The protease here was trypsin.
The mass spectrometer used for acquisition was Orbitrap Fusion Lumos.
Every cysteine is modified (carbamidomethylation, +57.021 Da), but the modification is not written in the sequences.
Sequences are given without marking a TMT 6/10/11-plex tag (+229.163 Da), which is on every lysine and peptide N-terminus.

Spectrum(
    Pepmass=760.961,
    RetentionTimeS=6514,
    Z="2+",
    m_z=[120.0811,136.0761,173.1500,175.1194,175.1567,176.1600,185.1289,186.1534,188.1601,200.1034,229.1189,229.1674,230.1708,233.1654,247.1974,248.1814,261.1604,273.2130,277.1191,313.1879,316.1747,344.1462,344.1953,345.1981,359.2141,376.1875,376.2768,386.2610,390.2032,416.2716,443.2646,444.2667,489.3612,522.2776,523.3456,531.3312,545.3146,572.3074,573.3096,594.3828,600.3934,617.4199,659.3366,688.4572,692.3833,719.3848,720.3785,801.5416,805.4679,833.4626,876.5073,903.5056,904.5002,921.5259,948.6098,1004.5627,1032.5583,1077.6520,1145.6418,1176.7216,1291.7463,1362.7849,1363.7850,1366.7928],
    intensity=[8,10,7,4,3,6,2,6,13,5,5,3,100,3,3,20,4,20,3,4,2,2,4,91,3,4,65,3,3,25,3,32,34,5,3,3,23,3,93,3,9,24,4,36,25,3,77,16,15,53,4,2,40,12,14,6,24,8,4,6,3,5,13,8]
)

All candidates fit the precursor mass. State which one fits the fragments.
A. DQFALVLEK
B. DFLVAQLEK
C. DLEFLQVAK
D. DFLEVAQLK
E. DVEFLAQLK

E.

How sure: secure, 99%
Ions assigned: [(120.0811, "F immonium"), (185.1289, "internal-LA"), (200.1034, "internal-AQ"), (229.1189, "internal-VE"), (230.1708, "intact tag"), (233.1654, "internal-FL-CO"), (261.1604, "internal-FL"), (277.1191, "internal-EF"), (313.1879, "internal-LAQ"), (345.1981, "b1"), (376.1875, "internal-VEF"), (376.2768, "y1"), (390.2032, "internal-EFL"), (416.2716, "a2"), (444.2667, "b2"), (489.3612, "y2"), (545.3146, "a3"), (573.3096, "b3"), (600.3934, "y3-NH3"), (617.4199, "y3"), (688.4572, "y4"), (692.3833, "a4"), (720.3785, "b4"), (801.5416, "y5"), (805.4679, "a5"), (833.4626, "b5"), (876.5073, "a6"), (904.5002, "b6"), (948.6098, "y6"), (1004.5627, "a7"), (1032.5583, "b7"), (1077.6520, "y7"), (1145.6418, "b8"), (1176.7216, "y8")]